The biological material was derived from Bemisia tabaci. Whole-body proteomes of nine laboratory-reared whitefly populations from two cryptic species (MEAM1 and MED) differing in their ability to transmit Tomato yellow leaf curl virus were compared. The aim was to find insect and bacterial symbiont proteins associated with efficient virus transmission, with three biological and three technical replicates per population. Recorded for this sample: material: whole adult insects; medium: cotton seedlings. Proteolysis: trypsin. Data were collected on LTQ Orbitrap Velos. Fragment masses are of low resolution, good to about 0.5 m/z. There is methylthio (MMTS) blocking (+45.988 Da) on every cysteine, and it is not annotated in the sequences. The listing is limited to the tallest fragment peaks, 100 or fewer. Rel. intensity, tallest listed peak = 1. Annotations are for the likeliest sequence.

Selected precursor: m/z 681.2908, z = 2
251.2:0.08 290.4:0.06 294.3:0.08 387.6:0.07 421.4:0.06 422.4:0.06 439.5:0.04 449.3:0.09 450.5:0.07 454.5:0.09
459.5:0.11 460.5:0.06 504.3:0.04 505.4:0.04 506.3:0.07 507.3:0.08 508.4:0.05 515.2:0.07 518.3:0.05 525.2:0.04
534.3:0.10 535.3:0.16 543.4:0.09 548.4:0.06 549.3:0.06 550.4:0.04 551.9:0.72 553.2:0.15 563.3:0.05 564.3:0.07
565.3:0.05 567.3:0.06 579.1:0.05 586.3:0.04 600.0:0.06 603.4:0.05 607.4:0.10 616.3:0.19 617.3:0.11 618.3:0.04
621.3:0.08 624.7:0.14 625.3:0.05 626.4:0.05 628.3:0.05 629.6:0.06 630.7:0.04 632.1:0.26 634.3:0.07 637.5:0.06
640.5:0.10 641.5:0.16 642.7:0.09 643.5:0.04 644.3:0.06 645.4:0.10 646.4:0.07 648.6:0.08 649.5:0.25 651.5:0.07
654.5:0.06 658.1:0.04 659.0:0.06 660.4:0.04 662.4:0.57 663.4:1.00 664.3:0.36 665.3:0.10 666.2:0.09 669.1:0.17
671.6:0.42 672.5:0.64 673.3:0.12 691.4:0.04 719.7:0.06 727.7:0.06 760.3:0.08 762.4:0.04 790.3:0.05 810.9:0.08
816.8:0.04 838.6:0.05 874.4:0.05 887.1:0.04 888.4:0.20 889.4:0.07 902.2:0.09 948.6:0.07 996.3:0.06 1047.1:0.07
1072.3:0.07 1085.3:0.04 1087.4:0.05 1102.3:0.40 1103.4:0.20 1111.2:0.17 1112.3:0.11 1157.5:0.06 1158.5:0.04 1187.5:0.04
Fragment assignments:
ion	m/z
y4	506.3
y5	563.3
y6	634.3
y7	691.4
y8	762.4
y11	1111.2
y12 2+	624.7
b2	251.2
b12	1187.5
p-H2O 2+	672.5
y11 iso1	1112.3
Candidates, best first:
* LHDSM[Oxidation]AGAGTDDR (confidence 99%)
Mods: oxidation on M5 | Mass error: -0.5 ppm | Matched intensity: 13% | Bond coverage: 8 of 12 | Protein: Annexin (BEMITA_LOCUS1139, A0A9P0FZL3) | Measured neutral mass: 1360.567 Da